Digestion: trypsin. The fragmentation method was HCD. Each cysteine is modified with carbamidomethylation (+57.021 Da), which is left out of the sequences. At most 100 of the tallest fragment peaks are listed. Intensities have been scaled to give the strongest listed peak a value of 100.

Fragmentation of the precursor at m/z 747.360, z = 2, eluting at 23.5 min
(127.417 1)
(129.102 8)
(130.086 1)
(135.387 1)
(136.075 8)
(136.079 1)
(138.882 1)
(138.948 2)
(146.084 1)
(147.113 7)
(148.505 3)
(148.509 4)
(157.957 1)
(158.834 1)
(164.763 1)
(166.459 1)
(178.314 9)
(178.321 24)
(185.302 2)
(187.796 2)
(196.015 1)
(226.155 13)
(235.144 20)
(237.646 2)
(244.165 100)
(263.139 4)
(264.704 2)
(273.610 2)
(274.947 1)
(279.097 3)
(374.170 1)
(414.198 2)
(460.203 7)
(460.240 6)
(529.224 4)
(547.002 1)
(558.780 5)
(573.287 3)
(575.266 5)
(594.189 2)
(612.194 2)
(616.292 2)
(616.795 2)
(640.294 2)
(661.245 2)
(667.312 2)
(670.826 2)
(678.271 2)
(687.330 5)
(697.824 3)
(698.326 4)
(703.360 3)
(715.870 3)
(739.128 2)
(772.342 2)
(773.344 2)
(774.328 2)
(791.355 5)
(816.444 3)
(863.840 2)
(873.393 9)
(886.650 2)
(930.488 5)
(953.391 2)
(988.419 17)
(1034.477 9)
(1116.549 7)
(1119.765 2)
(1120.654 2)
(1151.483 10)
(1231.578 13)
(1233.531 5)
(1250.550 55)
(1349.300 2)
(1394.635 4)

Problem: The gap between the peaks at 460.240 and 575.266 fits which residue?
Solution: The step is 115.026; aspartate (D) has residue mass 115.027 and matches it.

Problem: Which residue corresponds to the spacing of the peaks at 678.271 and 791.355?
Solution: Gap of 113.084 observed, consistent with residue mass 113.084 for leucine or isoleucine (L/I).

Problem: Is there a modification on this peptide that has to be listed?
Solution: No, none.

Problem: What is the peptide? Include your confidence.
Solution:
* VYDGENLKDTDPK (0.99)

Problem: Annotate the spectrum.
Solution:
y2 244.165
b11 1250.550
a2 235.144
y2-H2O 226.155
y11 1231.578
b9 1034.477
immonium Y 136.075
y1-H2O 129.102
y1 147.113
int(KDTD) 460.203
y10 1116.549
y4 460.240
y10²⁺ 558.780
b7 791.355
y5 575.266
y8 930.488
b11-NH3 1233.531
b2 263.139
y12 1394.635
y12²⁺ iso1 698.326
y12²⁺ 697.824
int(YD) 279.097
y6 703.360
y7 816.444
y11²⁺ iso1 616.795
b6-NH3 661.245
b7-H2O 773.344
int(GENL) 414.198
b6 678.271
y11²⁺ 616.292
b7-NH3 774.328
y1-NH3 130.086

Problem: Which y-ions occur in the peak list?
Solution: y1, y2, y4, y5, y6, y7, y8, y10, y11 and y12.

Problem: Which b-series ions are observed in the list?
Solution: b2, b6, b7, b9 and b11.